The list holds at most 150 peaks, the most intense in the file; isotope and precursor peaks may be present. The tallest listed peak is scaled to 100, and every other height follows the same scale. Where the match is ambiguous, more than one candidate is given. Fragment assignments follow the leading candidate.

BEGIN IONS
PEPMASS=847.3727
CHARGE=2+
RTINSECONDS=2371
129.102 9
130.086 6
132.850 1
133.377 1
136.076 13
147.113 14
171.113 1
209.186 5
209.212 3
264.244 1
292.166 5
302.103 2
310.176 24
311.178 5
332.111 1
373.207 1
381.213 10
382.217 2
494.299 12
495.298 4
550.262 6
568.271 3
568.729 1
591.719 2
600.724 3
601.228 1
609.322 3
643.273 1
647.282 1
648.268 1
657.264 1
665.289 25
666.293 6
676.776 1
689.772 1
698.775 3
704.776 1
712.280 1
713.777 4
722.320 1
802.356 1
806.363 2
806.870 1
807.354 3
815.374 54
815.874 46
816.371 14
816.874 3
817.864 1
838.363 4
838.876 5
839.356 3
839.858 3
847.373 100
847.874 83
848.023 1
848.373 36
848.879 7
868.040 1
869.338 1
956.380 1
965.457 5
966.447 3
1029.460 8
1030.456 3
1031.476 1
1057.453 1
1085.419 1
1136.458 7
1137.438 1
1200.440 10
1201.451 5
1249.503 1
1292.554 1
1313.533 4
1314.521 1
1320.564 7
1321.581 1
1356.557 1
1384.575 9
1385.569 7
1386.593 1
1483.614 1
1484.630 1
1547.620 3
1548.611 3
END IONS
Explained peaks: 129.102 is y(1)-H2O | 130.086 is y(1)-NH3 | 136.076 is immonium Y | 147.113 is y(1) | 292.166 is y(2)-H2O | 310.176 is y(2) | 311.178 is y(2)+i | 332.111 is int(SED) | 381.213 is y(3) | 382.217 is y(3)+i | 494.299 is y(4) | 495.298 is y(4)+i | 550.262 is b(4) | 591.719 is b(10)-H2O²⁺ | 600.724 is b(10)²⁺ | 601.228 is b(10)²⁺+i | 609.322 is y(5) | 647.282 is b(5)-H2O | 648.268 is b(5)-NH3 | 657.264 is b(11)²⁺ | 665.289 is b(5) | 666.293 is b(5)+i | 722.320 is b(6) | 815.374 is precursor-CH4SO²⁺ | 815.874 is precursor-CH4SO²⁺+i | 816.371 is precursor-CH4SO²⁺+2i | 816.874 is precursor-CH4SO²⁺+3i | 838.363 is precursor-H2O²⁺ | 838.876 is precursor-NH3²⁺ | 847.373 is precursor²⁺ | 847.874 is precursor²⁺+i | 848.373 is precursor²⁺+2i | 848.879 is precursor²⁺+3i | 869.338 is b(7) | 956.380 is b(8) | 965.457 is y(9)-CH4SO | 1029.460 is y(9) | 1030.456 is y(9)+i | 1085.419 is b(9) | 1200.440 is b(10) | 1201.451 is b(10)+i | 1313.533 is b(11) | 1320.564 is b(12)-CH4SO | 1356.557 is y(12)-H2O | 1384.575 is b(12) | 1385.569 is b(12)+i | 1547.620 is b(13) | 1548.611 is b(13)+i
Interpretation: RYTEN[+0.9840]GM[+15.9949]SEDLAYK
Certainty: 99%
Mass error: +0.4 ppm
Share of listed intensity explained: 90%
Precursor neutral mass: 1692.731 Da
Order not fixed by the main ion series: R1-E4

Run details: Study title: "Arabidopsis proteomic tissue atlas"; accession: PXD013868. Sample species: Arabidopsis thaliana. Recorded for this sample: strain: Columbia-0; genotype: wild type. The peptides come from proteins digested with trypsin. Instrument used: Q Exactive HF. Fragmentation used: HCD.